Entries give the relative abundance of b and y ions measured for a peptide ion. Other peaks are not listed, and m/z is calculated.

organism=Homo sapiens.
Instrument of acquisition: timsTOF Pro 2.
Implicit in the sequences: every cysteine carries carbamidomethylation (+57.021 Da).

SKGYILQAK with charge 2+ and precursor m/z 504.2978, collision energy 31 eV
216.134 85 b2
273.156 41 b3
346.208 64 y3
436.219 10 b4
459.293 90 y4
549.303 56 b5
572.377 28 y5
662.387 74 b6
735.440 44 y6
790.446 58 b7
792.461 100 y7

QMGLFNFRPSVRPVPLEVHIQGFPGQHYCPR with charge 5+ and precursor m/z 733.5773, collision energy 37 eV
260.106 23 b2
272.172 13 y2
366.666 48 y5^2
432.202 25 y3
459.206 27 y7^2
507.732 59 y8^2
581.267 21 y9^2
595.266 34 y4
673.807 28 y11^2
730.349 100 y12^2
732.325 11 y5
860.383 19 y6
917.405 9 y7
1014.457 19 y8
1034.562 47 b18^2
1218.547 47 y10

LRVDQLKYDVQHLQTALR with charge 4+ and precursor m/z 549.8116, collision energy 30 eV
359.240 20 y3
369.261 78 b3
419.748 46 y7^2
460.288 33 y4
484.288 61 b4
508.798 40 b8^2
533.312 38 y9^2
566.311 100 b9^2
588.346 52 y5
590.825 11 y10^2
612.346 31 b5
672.357 30 y11^2
679.875 61 b11^2
701.430 47 y6
725.430 61 b6
838.489 88 y7
853.525 54 b7
966.548 25 y8
1131.616 36 b9
1343.707 10 y11